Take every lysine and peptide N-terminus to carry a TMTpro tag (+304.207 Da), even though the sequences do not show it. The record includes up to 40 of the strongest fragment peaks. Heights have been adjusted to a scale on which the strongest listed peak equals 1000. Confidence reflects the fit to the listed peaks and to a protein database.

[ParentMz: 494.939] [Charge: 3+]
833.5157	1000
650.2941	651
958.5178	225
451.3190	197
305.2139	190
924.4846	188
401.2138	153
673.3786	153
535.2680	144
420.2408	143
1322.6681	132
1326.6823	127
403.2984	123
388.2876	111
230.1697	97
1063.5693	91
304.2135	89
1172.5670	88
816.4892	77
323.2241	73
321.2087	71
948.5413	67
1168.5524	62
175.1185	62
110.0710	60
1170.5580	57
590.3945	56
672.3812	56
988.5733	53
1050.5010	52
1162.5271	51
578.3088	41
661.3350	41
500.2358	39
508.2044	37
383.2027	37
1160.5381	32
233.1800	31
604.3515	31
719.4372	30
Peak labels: 451.3190 -> y_1 +K, 304.2135 -> y_2^2+ +R, 833.5157 -> y_4 +PE, 948.5413 -> y_5 +D, 1063.5693 -> y_6 +D, 420.2408 -> b_1 +N[+0.9840], 535.2680 -> b_2 +D, 650.2941 -> b_3 +D, 590.3945 -> y_2-17, 719.4372 -> y_3-17, 816.4892 -> y_4-17, 383.2027 -> internal PER, 305.2139 -> intact tag
ID: N[+0.9840]DDPERK
Match probability: 99%
Runners-up: none in contention
Modified residues: deamidation on N1 | Formula: C50[13C]14H105N13[15N]4O22 | Share of listed intensity explained: 55% | Taxon: Mus musculus

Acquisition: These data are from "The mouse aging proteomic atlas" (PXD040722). The sample was taken from Mus musculus. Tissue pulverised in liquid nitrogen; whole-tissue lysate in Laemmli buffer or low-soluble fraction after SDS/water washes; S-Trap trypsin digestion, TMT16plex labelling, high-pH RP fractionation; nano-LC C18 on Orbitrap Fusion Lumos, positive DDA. Recorded for this sample: strain: C57BL/6J; genotype: wild type; mixed in run: ages 6, 15, 24 and 30 months. The proteins had been digested by trypsin. The measurements were made on Orbitrap Fusion Lumos.